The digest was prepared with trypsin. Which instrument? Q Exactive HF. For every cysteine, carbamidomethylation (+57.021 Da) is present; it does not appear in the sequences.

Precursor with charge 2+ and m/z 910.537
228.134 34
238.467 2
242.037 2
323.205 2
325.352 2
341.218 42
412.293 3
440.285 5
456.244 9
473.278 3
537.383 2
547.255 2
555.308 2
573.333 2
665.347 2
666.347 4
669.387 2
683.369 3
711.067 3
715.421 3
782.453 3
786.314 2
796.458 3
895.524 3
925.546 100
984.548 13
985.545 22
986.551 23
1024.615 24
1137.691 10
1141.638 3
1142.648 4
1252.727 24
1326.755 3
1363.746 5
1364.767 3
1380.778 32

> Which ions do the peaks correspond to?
{"y_4": 473.278, "y_8": 925.546, "y_9": 1024.615, "y_10": 1137.691, "y_11": 1252.727, "y_12": 1380.778, "b_2": 228.134, "b_3": 341.218, "b_4": 440.285, "b_6": 683.369, "b_7": 796.458, "b_8": 895.524, "y_12-NH3": 1363.746, "b_3-H2O": 323.205, "b_6-NH3": 666.347, "a_4": 412.293, "LVQD internal": 456.244}

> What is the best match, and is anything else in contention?
INLVQDLVPILEQVAR (confident)